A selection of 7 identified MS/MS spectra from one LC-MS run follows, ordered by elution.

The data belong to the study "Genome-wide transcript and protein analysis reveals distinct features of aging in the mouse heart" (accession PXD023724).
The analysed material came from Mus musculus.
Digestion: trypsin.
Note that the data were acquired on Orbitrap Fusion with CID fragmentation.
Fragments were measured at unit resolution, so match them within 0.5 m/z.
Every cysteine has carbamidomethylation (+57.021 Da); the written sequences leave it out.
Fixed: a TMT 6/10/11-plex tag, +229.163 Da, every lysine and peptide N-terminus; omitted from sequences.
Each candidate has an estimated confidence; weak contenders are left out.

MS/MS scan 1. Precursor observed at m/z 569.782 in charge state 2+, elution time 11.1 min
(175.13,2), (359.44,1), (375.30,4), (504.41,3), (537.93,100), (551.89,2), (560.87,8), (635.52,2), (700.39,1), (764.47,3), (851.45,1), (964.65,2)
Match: EM(+15.99)EESIR - highly likely, 90%
Cleavages seen: 4 of 6 | Neutral mass: 1137.549 Da
Labelled peaks: 175.13 [y1 +R], 375.30 [y3 +SI], 504.41 [y4 +E], 635.52 [b3 +EM(+15.99)E], 764.47 [b4 +E], 851.45 [b5 +S], 964.65 [b6 +I], 560.87 [parent-18(2+)]

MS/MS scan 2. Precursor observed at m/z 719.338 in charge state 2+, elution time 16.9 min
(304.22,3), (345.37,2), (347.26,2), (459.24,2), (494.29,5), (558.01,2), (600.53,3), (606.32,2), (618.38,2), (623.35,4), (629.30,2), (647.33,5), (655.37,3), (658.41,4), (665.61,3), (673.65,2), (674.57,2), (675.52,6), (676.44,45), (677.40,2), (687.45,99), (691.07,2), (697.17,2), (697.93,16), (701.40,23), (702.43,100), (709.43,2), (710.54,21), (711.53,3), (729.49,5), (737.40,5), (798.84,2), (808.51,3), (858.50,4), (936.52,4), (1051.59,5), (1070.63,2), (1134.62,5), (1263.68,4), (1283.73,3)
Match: EQLEEM(+15.99)EER - highly likely, 90%
Cleavages seen: 5 of 8 | Neutral mass: 1436.661 Da
Labelled peaks: 304.22 [y2 +ER], 709.43 [y5 +EM(+15.99)E], 600.53 [b3 +EQL], 729.49 [b4 +E], 858.50 [b5 +E], 1134.62 [b7 +M(+15.99)E], 1263.68 [b8 +E], 701.40 [a4], 710.54 [parent-18(2+)]

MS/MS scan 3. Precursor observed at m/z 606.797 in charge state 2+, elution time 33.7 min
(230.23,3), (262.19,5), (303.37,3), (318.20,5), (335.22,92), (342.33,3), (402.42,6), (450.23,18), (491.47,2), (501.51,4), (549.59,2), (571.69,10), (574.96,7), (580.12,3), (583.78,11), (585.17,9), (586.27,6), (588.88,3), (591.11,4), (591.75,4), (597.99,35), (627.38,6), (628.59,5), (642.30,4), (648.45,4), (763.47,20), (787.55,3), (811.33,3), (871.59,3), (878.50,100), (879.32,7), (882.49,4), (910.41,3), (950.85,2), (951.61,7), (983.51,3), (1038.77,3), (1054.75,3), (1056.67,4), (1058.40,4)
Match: TAVFDDCR - almost certain, 99%
Cleavages seen: 6 of 7 | Neutral mass: 1211.579 Da
Labelled peaks: 335.22 [y2 +CR], 450.23 [y3 +D], 811.33 [y6 +VFD], 882.49 [y7 +A], 402.42 [b2 +TA], 501.51 [b3 +V], 648.45 [b4 +F], 763.47 [b5 +D], 878.50 [b6 +D], 318.20 [y2-17], 303.37 [a1], 597.99 [parent-18(2+)], 879.32 [b6+i]

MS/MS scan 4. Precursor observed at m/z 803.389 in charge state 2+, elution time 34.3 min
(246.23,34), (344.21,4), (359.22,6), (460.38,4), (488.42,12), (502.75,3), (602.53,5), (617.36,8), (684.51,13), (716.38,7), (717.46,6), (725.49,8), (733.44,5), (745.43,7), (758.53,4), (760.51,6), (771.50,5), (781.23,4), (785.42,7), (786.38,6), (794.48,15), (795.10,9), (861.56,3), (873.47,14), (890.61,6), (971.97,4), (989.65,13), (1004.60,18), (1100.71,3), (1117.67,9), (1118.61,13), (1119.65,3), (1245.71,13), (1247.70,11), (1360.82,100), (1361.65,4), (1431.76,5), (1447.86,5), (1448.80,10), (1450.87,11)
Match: EEEQQMLQDAR - almost certain, 99%
Cleavages seen: 10 of 10 | Neutral mass: 1604.763 Da
Labelled peaks: 246.23 [y2 +AR], 602.53 [y5 +LQD], 733.44 [y6 +M], 861.56 [y7 +Q], 989.65 [y8 +Q], 1118.61 [y9 +E], 1247.70 [y10 +E], 359.22 [b1 +E], 488.42 [b2 +E], 617.36 [b3 +E], 745.43 [b4 +Q], 873.47 [b5 +Q], 1004.60 [b6 +M], 1117.67 [b7 +L], 1245.71 [b8 +Q], 1360.82 [b9 +D], 1431.76 [b10 +A], 344.21 [y3-17], 716.38 [y6-17], 460.38 [a2], 794.48 [parent-18(2+)], 1119.65 [y9+i], 1361.65 [b9+i]

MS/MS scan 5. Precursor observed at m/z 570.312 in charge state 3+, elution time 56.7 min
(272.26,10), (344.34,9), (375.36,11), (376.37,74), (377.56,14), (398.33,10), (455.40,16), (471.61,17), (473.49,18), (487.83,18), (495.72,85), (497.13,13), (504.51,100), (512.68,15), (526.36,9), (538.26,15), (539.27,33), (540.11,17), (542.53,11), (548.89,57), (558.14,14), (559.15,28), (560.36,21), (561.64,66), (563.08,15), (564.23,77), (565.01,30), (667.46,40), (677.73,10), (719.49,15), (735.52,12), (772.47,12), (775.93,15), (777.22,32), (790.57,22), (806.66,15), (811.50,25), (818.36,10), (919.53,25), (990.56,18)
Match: QDDFALASQQK - almost certain, 99%
Cleavages seen: 8 of 10 | Neutral mass: 1707.914 Da
Labelled peaks: 376.37 [y1 +K], 504.51 [y2 +Q], 719.49 [y4 +SQ], 790.57 [y5 +A], 487.83 [y7(2+) +AL], 561.64 [y8(2+) +F], 473.49 [b2 +QD], 735.52 [b4 +DF], 919.53 [b6 +AL], 990.56 [b7 +A], 495.72 [b7(2+)], 539.27 [b8(2+) +S], 667.46 [b10(2+) +QQ], 455.40 [b2-18], 377.56 [y1+i]

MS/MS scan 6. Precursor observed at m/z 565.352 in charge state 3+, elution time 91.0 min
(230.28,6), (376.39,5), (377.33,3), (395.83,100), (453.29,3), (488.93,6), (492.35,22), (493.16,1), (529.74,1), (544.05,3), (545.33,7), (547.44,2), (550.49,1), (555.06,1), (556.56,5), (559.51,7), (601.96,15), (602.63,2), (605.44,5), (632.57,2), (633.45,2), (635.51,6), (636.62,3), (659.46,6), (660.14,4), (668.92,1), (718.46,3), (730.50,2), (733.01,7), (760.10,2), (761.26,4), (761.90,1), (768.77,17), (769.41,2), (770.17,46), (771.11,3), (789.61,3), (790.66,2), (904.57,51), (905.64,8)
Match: FDIIADGKK - almost certain, 99%
Cleavages seen: 7 of 8 | Neutral mass: 1693.034 Da
Labelled peaks: 376.39 [y1 +K], 488.93 [y5(2+)], 545.33 [y6(2+) +I], 601.96 [y7(2+) +I], 659.46 [y8(2+) +D], 377.33 [b1 +F], 492.35 [b2 +D], 605.44 [b3 +I], 718.46 [b4 +I], 789.61 [b5 +A], 904.57 [b6 +D], 493.16 [b2+i]

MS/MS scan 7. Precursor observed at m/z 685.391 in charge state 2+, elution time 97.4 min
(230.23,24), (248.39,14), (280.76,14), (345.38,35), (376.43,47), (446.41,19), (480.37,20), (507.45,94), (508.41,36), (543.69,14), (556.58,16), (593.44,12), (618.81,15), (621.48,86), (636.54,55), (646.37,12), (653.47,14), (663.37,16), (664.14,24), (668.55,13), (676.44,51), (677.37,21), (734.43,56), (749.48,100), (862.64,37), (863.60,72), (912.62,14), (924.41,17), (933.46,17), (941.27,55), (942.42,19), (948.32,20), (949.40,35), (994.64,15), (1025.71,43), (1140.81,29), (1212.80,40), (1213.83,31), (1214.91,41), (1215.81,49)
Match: DYLLEMK - almost certain, 99%
Cleavages seen: 6 of 6 | Neutral mass: 1368.767 Da
Labelled peaks: 376.43 [y1 +K], 507.45 [y2 +M], 636.54 [y3 +E], 749.48 [y4 +L], 862.64 [y5 +L], 1025.71 [y6 +Y], 345.38 [b1 +D], 621.48 [b3 +YL], 734.43 [b4 +L], 863.60 [b5 +E], 994.64 [b6 +M], 480.37 [a2], 593.44 [a3], 676.44 [parent-18(2+)]